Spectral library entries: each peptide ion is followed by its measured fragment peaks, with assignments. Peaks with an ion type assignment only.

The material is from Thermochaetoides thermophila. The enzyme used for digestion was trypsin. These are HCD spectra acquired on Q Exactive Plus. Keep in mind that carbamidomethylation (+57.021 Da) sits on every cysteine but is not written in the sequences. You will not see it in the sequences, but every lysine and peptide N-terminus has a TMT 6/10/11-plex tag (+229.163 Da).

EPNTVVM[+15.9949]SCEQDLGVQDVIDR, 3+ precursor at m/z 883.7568
175.118:4606 y1
230.169:4779 intact tag
244.092:719 int(QD)
247.110:766 int(VM[+15.9949])
290.146:1399 y2
359.211:2540 b1
403.229:1292 y3
502.297:1789 y4
570.307:1242 b3
617.322:1808 y5
653.345:900 b4-H2O
671.354:4431 b4
742.430:1386 a5
745.384:3820 y6
752.414:809 b5-H2O
770.424:9999 b5
844.450:2015 y7
869.492:8116 b6
901.472:9238 y8
1014.557:3169 y9
1016.529:2621 b7
1129.581:3272 y10
1240.615:695 y11-NH3
1386.685:895 y12
Conf.: 0.99

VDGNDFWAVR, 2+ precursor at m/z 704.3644
120.080:1381 F immonium
158.092:799 y1-NH3
159.091:3781 W immonium
171.113:403 int(AV)
175.119:5169 y1
230.170:5438 intact tag
257.160:1223 y2-NH3
258.123:335 int(WA)
274.186:521 y2
301.243:1920 a1
328.197:964 y3-NH3
329.238:2220 b1
334.154:292 int(FW)
345.223:651 y3
444.264:4122 b2
501.286:453 b3
514.275:434 y4-NH3
531.302:575 y4
615.328:766 b4
678.371:8991 y5
695.358:1006 prec-H2O(2+)
695.856:1846 prec-NH3(2+)
730.356:9999 b5
793.398:393 y6
849.429:519 a6
877.424:6550 b6
964.462:5942 y8
1035.509:873 a7
1062.458:410 y9-NH3
1063.503:1853 b7
1079.489:3147 y9
1134.541:2488 b8
1233.598:1282 b9
Conf.: 0.99